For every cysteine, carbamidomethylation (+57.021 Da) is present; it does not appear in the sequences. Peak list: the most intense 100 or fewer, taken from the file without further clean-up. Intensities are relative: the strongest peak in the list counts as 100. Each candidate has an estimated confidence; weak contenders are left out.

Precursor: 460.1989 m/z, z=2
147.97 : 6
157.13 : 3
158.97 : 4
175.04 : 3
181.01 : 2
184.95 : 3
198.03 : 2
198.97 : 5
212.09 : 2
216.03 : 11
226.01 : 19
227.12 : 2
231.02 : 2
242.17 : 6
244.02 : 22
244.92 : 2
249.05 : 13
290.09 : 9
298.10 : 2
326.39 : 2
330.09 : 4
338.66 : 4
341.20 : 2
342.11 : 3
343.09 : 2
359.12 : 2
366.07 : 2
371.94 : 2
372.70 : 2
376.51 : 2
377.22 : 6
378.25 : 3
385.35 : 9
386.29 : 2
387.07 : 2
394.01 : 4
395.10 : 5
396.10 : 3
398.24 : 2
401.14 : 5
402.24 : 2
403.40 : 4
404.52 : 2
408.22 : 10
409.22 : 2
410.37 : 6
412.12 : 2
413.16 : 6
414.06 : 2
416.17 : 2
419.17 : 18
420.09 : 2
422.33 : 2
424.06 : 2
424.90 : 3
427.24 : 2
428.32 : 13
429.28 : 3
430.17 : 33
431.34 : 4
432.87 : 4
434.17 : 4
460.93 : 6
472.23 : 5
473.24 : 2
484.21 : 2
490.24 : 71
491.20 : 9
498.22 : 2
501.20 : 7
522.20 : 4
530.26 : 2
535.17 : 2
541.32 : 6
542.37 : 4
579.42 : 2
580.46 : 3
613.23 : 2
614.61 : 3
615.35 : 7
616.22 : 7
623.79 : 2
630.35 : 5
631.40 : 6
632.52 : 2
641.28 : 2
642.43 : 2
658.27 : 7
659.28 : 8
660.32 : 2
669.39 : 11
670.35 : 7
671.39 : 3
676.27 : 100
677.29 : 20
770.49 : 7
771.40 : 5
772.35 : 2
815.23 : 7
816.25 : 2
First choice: NEWAEDR [confident]
Modifications: none; Elemental formula: C38H54N12O15; Calculated monoisotopic mass: 918.3832 Da; Error: +0.1 ppm; Backbone bonds with an ion: 5 of 6; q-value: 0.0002; Organism: Schizosaccharomyces pombe; Observed mass: 918.383 Da; Order taken from the database: N1-E2
Fragment matches:
* 175.04 = y1
* 290.09 = y2
* 419.17 = y3
* 490.24 = y4
* 676.27 = y5
* 244.02 = b2
* 430.17 = b3
* 501.20 = b4
* 157.13 = y1-H2O
* 401.14 = y3-H2O
* 472.23 = y4-H2O
* 658.27 = y5-H2O
* 659.28 = y5-NH3
* 226.01 = b2-H2O
* 412.12 = b3-H2O
* 413.16 = b3-NH3
* 216.03 = a2
* 414.06 = b3-NH3 M+1
* 420.09 = y3 M+1
* 431.34 = b3 M+1
* 473.24 = y4-H2O M+1
* 491.20 = y4 M+1
* 660.32 = y5-NH3 M+1
* 677.29 = y5 M+1

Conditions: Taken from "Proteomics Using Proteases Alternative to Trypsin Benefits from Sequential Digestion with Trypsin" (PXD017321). Sample species: Schizosaccharomyces pombe OY26. Conditions of this sample: strain: oy26; material: whole cell lysate; extract: in-gel digest with GluC. enzyme=Glu-C. Acquisition: CID on LTQ Orbitrap Elite. Expect fragment mass errors of up to 0.5 m/z.